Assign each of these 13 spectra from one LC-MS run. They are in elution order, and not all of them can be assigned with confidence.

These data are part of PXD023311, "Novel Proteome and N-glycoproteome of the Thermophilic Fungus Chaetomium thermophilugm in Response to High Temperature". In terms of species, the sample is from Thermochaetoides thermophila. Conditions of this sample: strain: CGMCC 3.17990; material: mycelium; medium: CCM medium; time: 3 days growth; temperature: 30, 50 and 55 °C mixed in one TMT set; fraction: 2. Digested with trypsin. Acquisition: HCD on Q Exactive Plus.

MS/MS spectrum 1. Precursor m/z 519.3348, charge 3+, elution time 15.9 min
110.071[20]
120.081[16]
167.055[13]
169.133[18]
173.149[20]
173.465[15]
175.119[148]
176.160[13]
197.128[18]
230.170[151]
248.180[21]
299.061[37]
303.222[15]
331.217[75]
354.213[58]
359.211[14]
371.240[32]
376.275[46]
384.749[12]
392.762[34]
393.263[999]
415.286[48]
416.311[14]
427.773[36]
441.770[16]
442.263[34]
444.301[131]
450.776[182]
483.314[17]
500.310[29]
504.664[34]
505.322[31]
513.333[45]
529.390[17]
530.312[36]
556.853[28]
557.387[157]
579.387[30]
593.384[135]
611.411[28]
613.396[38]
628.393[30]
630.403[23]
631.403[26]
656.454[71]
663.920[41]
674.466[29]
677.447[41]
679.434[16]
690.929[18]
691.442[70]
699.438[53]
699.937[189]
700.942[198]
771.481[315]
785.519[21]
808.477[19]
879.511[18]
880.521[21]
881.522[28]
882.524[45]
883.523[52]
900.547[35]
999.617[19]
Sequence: [TMT6plex]-TIIVN[Deamidated]GK[TMT6plex]PVR, secure
Monoisotopic mass: 1554.9863 Da | Intensity explained: 72% | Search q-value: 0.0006 | Source protein: Putative GTP binding protein (CTHT_0001700, G0RZ49) | Neutral mass: 1554.983 Da
Fragment assignments:
int. PV-CO 169.133
y1 175.119
int. PV 197.128
whole tag 230.170
a1 303.222
b1 331.217
y3-NH3 354.213
y3 371.240
y5-NH3++ 384.749
y5++ 393.263
int. GK[TMT6plex] 415.286
a2 416.311
y6-NH3++ 442.263
b2 444.301
y6++ 450.776
y7++ 500.310
parent-H2O+++ 513.333
a3 529.390
int. N[Deamidated]GK[TMT6plex] 530.312
y8++ 556.853
b3 557.387
b7++ 593.384
int. GK[TMT6plex]PV 611.411
y9++ 613.396
b4 656.454
b9++ 691.442
b5 771.481
y5 785.519
y6-NH3 883.523
y6 900.547
y7 999.617

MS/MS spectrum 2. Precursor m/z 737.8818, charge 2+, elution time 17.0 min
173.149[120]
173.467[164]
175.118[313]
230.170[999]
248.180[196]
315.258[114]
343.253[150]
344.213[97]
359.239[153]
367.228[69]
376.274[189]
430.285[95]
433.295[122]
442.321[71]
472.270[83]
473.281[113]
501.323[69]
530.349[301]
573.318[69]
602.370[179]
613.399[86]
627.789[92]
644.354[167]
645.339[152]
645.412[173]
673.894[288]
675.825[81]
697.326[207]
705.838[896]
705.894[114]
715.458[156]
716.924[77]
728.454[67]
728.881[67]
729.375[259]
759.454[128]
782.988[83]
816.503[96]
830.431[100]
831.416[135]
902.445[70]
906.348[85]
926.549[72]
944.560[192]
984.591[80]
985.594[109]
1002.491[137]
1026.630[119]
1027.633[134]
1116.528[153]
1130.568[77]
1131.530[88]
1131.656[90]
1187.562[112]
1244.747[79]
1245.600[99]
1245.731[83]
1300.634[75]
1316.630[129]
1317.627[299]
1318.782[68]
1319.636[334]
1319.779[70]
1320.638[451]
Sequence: [TMT6plex]-NQTAWGN[Deamidated]NALR, probable / [TMT6plex]-NQTAWGNN[Deamidated]ALR, outside chance
Positional isomers that this scan does not fully resolve.
Monoisotopic mass: 1473.7527 Da | Intensity explained: 29% | Source protein: sphingolipid C(9)-methyltransferase (CTHT_0071450, G0SFN1) | Neutral mass: 1473.749 Da
Fragment assignments (top candidate):
y1 175.118
whole tag 230.170
b1 344.213
y3 359.239
b2 472.270
y4 473.281
b3 573.318
b4 644.354
parent-H2O++ 728.881
parent-NH3++ 729.375
b5 830.431
y7 831.416
y8 902.445
b8 1116.528
b9 1187.562
b10 1300.634

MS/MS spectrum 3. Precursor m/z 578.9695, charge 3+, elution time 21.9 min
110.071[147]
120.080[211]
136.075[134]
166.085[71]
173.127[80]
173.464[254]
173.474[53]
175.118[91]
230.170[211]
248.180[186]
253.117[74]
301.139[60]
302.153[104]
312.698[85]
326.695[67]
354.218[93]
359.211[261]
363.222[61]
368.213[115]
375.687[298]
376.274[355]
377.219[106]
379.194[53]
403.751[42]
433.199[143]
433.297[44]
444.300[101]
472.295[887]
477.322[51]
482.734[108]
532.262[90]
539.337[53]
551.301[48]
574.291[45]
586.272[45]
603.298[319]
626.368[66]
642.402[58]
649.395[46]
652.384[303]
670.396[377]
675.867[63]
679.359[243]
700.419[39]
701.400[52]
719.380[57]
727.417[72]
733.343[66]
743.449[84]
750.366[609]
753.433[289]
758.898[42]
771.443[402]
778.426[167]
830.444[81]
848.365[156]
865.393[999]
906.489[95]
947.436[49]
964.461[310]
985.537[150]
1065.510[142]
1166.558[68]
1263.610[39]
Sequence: [TMT6plex]-ELPTTVDFAH[Carbamidomethyl]YR, favoured
Neutral mass: 1733.887 Da
Fragment assignments:
imm. H 110.071
imm. F 120.080
imm. Y 136.075
y1 175.118
whole tag 230.170
y4++ 302.153
b1 359.211
y5++ 375.687
y6++ 433.199
a2 444.300
b2 472.295
y7++ 482.734
y3 532.262
y4-NH3 586.272
y4 603.298
a4 642.402
b4-H2O 652.384
b4 670.396
y5-NH3 733.343
a5 743.449
y5 750.366
b5-H2O 753.433
b5 771.443
y6-NH3 848.365
y6 865.393
y7-NH3 947.436
y7 964.461
b7 985.537
y8 1065.510
y9 1166.558
y10 1263.610

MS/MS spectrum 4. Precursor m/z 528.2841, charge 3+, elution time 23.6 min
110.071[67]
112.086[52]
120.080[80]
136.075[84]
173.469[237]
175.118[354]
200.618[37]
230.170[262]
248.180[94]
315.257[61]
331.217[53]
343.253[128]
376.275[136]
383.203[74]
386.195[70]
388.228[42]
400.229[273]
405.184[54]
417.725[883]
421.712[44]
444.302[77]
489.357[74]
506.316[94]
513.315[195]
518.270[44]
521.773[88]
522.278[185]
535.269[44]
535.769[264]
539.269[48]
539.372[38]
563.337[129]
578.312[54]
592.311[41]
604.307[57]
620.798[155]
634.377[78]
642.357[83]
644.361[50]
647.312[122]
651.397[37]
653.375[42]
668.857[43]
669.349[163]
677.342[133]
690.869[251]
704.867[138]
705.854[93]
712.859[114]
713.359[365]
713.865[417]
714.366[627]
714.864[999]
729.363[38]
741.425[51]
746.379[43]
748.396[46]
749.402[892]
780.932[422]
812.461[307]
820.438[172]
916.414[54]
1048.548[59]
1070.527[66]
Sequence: [TMT6plex]-LYGADAVEIPGAR plus a sodium ion in place of a proton (+21.982 Da), site not determined, probable
Source protein: Dl-glycerol-3-phosphatase-like protein (CTHT_0059930, G0SEW4) | Neutral mass: 1581.830 Da
Fragment assignments:
imm. R-NH3 112.086
imm. Y 136.075
y1 175.118
y4++ 200.618
whole tag 230.170
a1 315.257
b1 343.253
y4-NH3 383.203
y4 400.229
b2 506.316
y5 513.315
parent-H2O+++ 522.278
y11++ 539.269
b3 563.337
y12++ 620.798
b4 634.377
y6 642.357
y7 741.425
y8 812.461
b8 1070.527

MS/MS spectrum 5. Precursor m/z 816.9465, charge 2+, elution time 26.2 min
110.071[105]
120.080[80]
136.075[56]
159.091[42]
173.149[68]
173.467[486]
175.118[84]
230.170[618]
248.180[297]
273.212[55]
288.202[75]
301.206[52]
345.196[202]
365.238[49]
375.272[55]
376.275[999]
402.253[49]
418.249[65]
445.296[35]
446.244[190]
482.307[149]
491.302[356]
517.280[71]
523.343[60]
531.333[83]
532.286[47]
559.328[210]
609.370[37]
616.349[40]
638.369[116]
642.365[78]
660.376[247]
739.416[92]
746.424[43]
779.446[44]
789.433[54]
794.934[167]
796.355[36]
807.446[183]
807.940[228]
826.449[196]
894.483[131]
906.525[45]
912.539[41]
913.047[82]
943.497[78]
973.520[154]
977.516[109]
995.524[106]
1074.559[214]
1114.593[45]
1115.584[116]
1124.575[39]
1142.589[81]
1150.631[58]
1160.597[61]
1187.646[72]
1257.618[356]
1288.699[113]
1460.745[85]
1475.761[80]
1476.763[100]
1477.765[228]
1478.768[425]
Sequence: [TMT6plex]-DTLTFSTFN[Deamidated]K[TMT6plex], secure
Monoisotopic mass: 1631.8812 Da | Intensity explained: 61% | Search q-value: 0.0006 | Source protein: Serine-type endopeptidase-like protein (CTHT_0008160, G0RZZ4) | Neutral mass: 1631.878 Da
Fragment assignments:
imm. F 120.080
whole tag 230.170
b1 345.196
y1 376.275
a2 418.249
b2 446.244
y2 491.302
a3 531.333
b3 559.328
y3 638.369
b4-H2O 642.365
b4 660.376
y4 739.416
a5 779.446
b5-H2O 789.433
b5 807.446
parent-H2O++ 807.940
y5 826.449
b6 894.483
y6 973.520
b7-H2O 977.516
b7 995.524
y7 1074.559
a8 1114.593
b8-H2O 1124.575
b8 1142.589
y8 1187.646
b9 1257.618
y9 1288.699

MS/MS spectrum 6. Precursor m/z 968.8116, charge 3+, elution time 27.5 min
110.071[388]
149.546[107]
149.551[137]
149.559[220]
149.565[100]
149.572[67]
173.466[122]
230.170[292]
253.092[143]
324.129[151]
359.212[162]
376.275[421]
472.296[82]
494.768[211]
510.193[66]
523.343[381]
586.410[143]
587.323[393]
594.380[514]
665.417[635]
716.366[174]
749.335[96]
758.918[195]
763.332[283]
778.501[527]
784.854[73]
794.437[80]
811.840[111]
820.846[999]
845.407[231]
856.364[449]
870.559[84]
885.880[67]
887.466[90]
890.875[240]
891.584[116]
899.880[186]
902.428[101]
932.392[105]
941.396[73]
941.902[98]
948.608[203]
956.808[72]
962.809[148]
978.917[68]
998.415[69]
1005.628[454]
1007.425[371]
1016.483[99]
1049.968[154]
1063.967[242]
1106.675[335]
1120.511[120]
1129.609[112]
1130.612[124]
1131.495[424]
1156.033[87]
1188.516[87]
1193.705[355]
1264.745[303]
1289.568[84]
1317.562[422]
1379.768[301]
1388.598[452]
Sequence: [TMT6plex]-ELDEEGNN[Deamidated]GEAHDASTGGLLAAFK[TMT6plex], secure
Monoisotopic mass: 2903.4191 Da | Intensity explained: 85% | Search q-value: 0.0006 | Source protein: Glucose-6-phosphate isomerase (CTHT_0035120, G0S6P5) | Neutral mass: 2903.413 Da
Fragment assignments:
imm. H 110.071
whole tag 230.170
int. HD 253.092
int. AHD 324.129
b1 359.212
y1 376.275
b2 472.296
y2 523.343
b3 587.323
y3 594.380
y4 665.417
b4 716.366
y13++ 758.918
b12++ 763.332
y5 778.501
y14++ 794.437
b13-H2O++ 811.840
b13++ 820.846
b5 845.407
b14++ 856.364
y16++ 887.466
b15-H2O++ 890.875
y6 891.584
b15++ 899.880
b6 902.428
b16-H2O++ 941.396
b16-H2O++ isotope 941.902
y7 948.608
parent-H2O+++ 962.809
b17++ 978.917
b18-H2O++ 998.415
y8 1005.628
b18++ 1007.425
b19++ 1063.967
y9 1106.675
b20++ 1120.511
b8 1131.495
b21++ 1156.033
b9 1188.516
y10 1193.705
y11 1264.745
a10 1289.568
b10 1317.562
y12 1379.768
b11 1388.598

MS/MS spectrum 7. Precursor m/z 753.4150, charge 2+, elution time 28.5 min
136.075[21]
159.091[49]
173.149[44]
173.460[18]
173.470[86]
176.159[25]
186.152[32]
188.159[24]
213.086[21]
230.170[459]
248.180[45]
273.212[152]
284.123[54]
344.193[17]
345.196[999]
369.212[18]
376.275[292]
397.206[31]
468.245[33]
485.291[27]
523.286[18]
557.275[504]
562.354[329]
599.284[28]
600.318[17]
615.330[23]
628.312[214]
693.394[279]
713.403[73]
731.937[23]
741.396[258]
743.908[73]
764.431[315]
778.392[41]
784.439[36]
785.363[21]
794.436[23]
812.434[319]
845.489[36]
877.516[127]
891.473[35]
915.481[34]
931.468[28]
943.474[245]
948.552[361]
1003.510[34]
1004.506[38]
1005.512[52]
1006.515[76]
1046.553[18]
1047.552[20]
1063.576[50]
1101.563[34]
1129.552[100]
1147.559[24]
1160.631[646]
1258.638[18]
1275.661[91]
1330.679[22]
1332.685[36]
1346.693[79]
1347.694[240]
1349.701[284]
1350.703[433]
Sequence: [TMT6plex]-DPDALAMWK[TMT6plex] with an M+1 precursor, secure
Monoisotopic mass: 1503.8161 Da | Intensity explained: 74% | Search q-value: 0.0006 | Source protein: arginine--tRNA ligase (CTHT_0039930, G0S8Q1) | Neutral mass: 1504.815 Da (M+1 peak)
Fragment assignments:
imm. W 159.091
int. PD 213.086
whole tag 230.170
int. PDA 284.123
b1 345.196
y1 376.275
int. PDAL 397.206
int. PDALA 468.245
y7-H2O++ 523.286
b3 557.275
y2 562.354
int. PDALAM 599.284
a4 600.318
b4 628.312
y3 693.394
a5 713.403
b5 741.396
parent-H2O++ 743.908
y4 764.431
a6 784.439
b6 812.434
y5 877.516
a7 915.481
b7 943.474
y6 948.552
y7-NH3 1046.553
y7-NH3 isotope 1047.552
y7 1063.576
a8 1101.563
b8 1129.552
y8 1160.631

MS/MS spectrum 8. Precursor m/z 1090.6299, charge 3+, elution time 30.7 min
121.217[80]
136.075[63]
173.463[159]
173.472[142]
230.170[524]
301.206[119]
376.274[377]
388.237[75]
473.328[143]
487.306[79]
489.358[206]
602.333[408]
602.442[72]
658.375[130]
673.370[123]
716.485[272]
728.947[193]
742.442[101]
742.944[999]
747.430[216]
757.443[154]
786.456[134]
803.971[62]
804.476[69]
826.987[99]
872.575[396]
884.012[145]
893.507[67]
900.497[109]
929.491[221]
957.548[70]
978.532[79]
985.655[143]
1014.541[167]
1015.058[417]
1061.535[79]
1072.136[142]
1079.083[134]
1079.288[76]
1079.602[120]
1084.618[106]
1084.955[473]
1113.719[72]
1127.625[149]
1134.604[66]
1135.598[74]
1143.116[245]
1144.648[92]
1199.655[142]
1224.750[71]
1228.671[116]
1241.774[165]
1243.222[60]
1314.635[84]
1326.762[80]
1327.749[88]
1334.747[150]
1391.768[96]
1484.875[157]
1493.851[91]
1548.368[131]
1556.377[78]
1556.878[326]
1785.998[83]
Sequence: [TMT6plex]-ASVN[Deamidated]ALNNLK[TMT6plex]PANFDQQLGVNIIK[TMT6plex], secure
Monoisotopic mass: 3268.8752 Da | Intensity explained: 66% | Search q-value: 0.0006 | Source protein: Mitochondrial heat shock protein 60-like protein (CTHT_0006080, G0RYB3) | Neutral mass: 3268.868 Da
Fragment assignments:
whole tag 230.170
b1 301.206
y1 376.274
b2 388.237
b3 487.306
y2 489.358
b4 602.333
y3 602.442
b5 673.370
y4 716.485
b10++ 742.944
b6 786.456
b12++ 826.987
y6 872.575
b13++ 884.012
y14++ 893.507
b7 900.497
b14++ 957.548
y7 985.655
b8 1014.541
b15++ 1015.058
y15++ 1072.136
b16++ 1079.083
parent-H2O+++ 1084.618
parent-NH3+++ 1084.955
y8 1113.719
b9 1127.625
b17-NH3++ 1134.604
b17++ 1143.116
b18++ 1199.655
y9-NH3 1224.750
y9 1241.774
b10 1484.875
y14 1785.998

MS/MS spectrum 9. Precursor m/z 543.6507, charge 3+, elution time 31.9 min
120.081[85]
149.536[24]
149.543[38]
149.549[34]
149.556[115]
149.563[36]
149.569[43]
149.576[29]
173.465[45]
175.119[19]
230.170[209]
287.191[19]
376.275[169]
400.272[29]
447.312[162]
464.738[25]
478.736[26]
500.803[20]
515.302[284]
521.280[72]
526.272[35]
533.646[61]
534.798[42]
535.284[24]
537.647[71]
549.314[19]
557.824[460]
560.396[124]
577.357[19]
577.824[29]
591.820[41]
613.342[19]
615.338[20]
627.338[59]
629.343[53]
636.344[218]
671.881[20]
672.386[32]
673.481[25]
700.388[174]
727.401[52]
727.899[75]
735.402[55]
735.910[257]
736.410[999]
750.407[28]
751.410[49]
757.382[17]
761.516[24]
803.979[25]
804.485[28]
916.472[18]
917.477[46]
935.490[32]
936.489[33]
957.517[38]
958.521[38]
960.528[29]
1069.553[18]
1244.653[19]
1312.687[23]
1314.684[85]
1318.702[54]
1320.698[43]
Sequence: no confident match
Neutral mass: 1627.930 Da

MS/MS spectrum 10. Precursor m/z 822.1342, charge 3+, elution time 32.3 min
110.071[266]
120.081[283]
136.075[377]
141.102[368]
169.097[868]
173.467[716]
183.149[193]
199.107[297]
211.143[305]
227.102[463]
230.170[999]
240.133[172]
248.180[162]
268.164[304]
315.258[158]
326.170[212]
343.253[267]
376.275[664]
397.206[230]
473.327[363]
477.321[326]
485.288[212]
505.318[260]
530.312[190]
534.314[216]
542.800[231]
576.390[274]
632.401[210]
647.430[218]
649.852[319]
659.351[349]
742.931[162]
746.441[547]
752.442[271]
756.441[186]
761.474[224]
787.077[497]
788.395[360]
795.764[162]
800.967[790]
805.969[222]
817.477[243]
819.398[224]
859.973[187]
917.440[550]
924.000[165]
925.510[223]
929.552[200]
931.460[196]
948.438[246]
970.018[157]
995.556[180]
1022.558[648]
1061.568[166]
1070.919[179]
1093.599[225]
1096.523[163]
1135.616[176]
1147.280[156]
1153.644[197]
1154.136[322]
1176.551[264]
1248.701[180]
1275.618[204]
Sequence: [TMT6plex]-IVSQYSN[Deamidated]LLGPMAVNAVTK[TMT6plex], uncertain / [TMT6plex]-IVSQ[Deamidated]YSNLLGPMAVNAVTK[TMT6plex], outside chance
Positional isomers that this scan does not fully resolve.
Neutral mass: 2463.381 Da
Fragment assignments (top candidate):
imm. Y 136.075
whole tag 230.170
a1 315.258
b1 343.253
y1 376.275
y2 477.321
y3 576.390
y4 647.430
y5 761.474
y18++ 1061.568
b8 1135.616
b9 1248.701

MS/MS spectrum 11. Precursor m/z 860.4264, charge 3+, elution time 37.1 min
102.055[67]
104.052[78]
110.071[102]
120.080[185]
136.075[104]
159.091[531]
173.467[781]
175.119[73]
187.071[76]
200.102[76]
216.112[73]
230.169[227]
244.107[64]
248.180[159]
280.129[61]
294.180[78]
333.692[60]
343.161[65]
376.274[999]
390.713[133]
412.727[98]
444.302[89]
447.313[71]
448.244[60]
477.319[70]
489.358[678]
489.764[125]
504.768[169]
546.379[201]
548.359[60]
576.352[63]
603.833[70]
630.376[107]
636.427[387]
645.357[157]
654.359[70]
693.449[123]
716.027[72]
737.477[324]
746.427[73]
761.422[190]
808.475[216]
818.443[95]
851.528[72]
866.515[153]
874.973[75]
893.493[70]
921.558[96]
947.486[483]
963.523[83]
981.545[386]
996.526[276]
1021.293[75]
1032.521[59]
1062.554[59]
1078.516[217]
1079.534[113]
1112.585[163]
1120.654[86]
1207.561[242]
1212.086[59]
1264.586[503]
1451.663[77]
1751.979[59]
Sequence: [TMT6plex]-TLWMGEMEGW[Oxidation]MDETFIK[TMT6plex] with an M+1 precursor, favoured / [TMT6plex]-TLWMGEMEGWM[Oxidation]DETFIK[TMT6plex] with an M+1 precursor, outside chance
Positional isomers that this scan does not fully resolve.
Source protein: RRM domain-containing protein (CTHT_0055850, G0SC42) | Neutral mass: 2578.257 Da (M+1 peak)
Fragment assignments (top candidate):
imm. E 102.055
imm. M 104.052
imm. F 120.080
imm. W 159.091
int. GE 187.071
whole tag 230.169
y1 376.274
b2 444.302
y2 489.358
b3 630.376
y3 636.427
y4 737.477
b4 761.422
b5 818.443
y5 866.515
b6 947.486
y6-H2O 963.523
y6 981.545
b7 1078.516
y7 1112.585
b8 1207.561
b9 1264.586

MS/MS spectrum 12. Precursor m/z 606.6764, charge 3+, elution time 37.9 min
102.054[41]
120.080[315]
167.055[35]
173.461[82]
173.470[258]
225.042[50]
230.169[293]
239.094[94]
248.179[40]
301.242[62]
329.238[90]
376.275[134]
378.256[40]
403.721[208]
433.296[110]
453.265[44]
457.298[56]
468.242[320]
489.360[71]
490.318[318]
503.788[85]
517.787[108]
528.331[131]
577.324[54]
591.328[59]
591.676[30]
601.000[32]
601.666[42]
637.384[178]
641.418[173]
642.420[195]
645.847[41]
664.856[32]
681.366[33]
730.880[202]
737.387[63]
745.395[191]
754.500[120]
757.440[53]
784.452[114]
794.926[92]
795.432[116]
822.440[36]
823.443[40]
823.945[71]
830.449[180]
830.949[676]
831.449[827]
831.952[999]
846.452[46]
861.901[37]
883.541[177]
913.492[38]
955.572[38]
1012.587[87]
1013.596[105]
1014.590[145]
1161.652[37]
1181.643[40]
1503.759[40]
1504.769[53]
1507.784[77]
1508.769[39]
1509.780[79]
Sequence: [TMT6plex]-VQALIEEFFGGK[TMT6plex] plus a sodium ion in place of a proton (+21.982 Da), site not determined, probable
Source protein: Endoplasmic reticulum chaperone BiP (CTHT_0044200, G0S916) | Neutral mass: 1817.007 Da
Fragment assignments:
imm. E 102.054
imm. F 120.080
whole tag 230.169
a1 301.242
b1 329.238
y1 376.275
y2 433.296
b2 457.298
y6++ 468.242
y3 490.318
b3 528.331
parent-NH3+++ 601.000
y4 637.384
b4 641.418
y9++ 645.847
y10++ 681.366
y11++ 745.395
b5 754.500
y5 784.452
b6 883.541
b8 1181.643

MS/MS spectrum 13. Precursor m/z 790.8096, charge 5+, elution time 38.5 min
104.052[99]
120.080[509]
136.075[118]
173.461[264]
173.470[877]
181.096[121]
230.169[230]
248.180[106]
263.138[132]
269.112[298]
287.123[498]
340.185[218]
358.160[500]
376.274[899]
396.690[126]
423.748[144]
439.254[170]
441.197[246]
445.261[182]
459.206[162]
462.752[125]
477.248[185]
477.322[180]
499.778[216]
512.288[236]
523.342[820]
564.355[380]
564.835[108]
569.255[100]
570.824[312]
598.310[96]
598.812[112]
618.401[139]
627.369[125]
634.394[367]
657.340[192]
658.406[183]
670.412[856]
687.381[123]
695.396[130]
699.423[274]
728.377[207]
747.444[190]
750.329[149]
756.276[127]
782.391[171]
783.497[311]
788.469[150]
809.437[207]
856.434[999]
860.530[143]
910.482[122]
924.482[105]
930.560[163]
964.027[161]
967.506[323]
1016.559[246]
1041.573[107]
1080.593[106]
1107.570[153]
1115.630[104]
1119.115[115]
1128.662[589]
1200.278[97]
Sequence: [TMT6plex]-TNPDAQPIEVVEDIGSLVADVSSAGSSLGTGGMSTK[TMT6plex] with an M+2 precursor, probable
Monoisotopic mass: 3947.0087 Da | Intensity explained: 32% | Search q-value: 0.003 | Source protein: Glutamate 5-kinase-like protein (CTHT_0022420, G0S436) | Neutral mass: 3949.012 Da (M+2 peak)
Fragment assignments:
imm. M 104.052
whole tag 230.169
int. PIE 340.185
int. EDI 358.160
y1 376.274
int. PIEV 439.254
b2 445.261
y2 477.322
y3 564.355
b4 657.340
y4 695.396
b5 728.377
y6 809.437
b6 856.434
y7 910.482
y8 967.506
y9 1080.593